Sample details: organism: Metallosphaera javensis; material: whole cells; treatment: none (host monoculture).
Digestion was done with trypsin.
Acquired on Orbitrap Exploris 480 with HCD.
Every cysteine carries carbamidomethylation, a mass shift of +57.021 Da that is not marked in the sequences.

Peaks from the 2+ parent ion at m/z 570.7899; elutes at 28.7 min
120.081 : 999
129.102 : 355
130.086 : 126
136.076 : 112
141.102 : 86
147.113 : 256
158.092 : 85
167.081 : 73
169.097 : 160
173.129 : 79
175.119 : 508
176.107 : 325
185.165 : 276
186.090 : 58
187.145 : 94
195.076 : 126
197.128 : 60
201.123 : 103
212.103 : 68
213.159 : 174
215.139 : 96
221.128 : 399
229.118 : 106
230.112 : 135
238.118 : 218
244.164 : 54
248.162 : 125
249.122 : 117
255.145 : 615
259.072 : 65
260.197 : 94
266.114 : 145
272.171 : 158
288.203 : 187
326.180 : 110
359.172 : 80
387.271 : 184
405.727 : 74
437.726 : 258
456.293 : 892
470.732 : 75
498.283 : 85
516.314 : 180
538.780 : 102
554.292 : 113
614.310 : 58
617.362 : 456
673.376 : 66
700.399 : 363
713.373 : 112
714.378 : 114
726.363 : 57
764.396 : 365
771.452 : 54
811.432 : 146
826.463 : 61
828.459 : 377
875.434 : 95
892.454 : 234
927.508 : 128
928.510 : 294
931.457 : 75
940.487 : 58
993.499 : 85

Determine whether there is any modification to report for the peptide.
Yes, record oxidation on M4.

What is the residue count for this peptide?
9 residues in total.

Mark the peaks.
{"immonium F": 120.081, "y1": 175.119, "y5": 617.362, "a2": 221.128, "y7-CH4SO": 828.459, "y6": 764.396, "y6-CH4SO": 700.399, "y7-H2O^2+": 437.726, "y7": 892.454, "y2": 288.203, "y3": 387.271, "y4": 516.314, "b2": 249.122, "y7-NH3": 875.434, "y1-NH3": 158.092, "y8": 993.499, "b3-H2O": 359.172}

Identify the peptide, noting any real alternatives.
{"FTQM(ox)TEVLR": "99%"}

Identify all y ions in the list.
y1, y2, y3, y4, y5, y6, y7 and y8.

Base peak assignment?
Ion: immonium F. m/z: 120.081. Corresponds to the immonium ion of phenylalanine.

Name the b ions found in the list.
b2.

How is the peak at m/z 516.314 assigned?
Identity of m/z 516.314: y4 - the last 4 residues (EVLR), charge 1+.